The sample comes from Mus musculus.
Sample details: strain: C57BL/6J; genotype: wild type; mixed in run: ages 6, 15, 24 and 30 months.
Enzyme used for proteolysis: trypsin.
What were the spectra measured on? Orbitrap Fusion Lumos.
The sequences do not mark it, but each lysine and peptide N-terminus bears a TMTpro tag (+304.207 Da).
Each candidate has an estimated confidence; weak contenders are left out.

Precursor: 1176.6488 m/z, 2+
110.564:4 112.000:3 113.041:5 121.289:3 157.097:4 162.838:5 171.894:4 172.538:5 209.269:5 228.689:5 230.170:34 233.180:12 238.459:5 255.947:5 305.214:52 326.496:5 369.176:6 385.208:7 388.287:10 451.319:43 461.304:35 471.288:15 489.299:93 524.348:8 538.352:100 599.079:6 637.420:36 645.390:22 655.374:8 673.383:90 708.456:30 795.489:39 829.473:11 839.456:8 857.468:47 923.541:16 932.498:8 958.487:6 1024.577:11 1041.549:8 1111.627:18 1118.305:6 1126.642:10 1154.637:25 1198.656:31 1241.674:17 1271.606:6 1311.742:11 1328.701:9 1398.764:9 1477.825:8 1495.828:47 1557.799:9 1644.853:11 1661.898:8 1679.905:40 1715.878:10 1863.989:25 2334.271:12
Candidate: PSPSPSPSLSSTQSAVSK 99%
Elemental formula: C89[13C]14H172N22[15N]4O35
Calculated monoisotopic mass: 2351.2829 Da
Mass error: +0.0 ppm
Bond coverage: 14 of 17
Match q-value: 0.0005
Cleavage: one end was not made by the enzyme
Stretches of unproven order: P1-S2, P3-S4, P5-S6
Peak annotations:
110.564:4(n/a) 112.000:3(n/a) 113.041:5(n/a) 121.289:3(n/a) 157.097:4(n/a) 162.838:5(n/a) 171.894:4(n/a) 172.538:5(n/a) 209.269:5(n/a) 228.689:5(n/a) 230.170:34(n/a) 233.180:12(n/a) 238.459:5(n/a) 255.947:5(n/a) 305.214:52(whole tag) 326.496:5(n/a) 369.176:6(SPSP internal) 385.208:7(SPSL internal) 388.287:10(n/a) 451.319:43(y1) 461.304:35(a2) 471.288:15(b2-H2O) 489.299:93(b2) 524.348:8(n/a) 538.352:100(y2) 599.079:6(n/a) 637.420:36(y3) 645.390:22(a4) 655.374:8(b4-H2O) 673.383:90(b4) 708.456:30(y4) 795.489:39(y5) 829.473:11(a6) 839.456:8(b6-H2O) 857.468:47(b6) 923.541:16(y6) 932.498:8(y16 2+) 958.487:6(n/a) 1024.577:11(n/a) 1041.549:8(b8) 1111.627:18(y8) 1118.305:6(n/a) 1126.642:10(a9) 1154.637:25(b9) 1198.656:31(y9) 1241.674:17(b10) 1271.606:6(n/a) 1311.742:11(y10) 1328.701:9(b11) 1398.764:9(y11) 1477.825:8(y12-H2O) 1495.828:47(y12) 1557.799:9(b13) 1644.853:11(b14) 1661.898:8(y14-H2O) 1679.905:40(y14) 1715.878:10(b15) 1863.989:25(y16) 2334.271:12(n/a)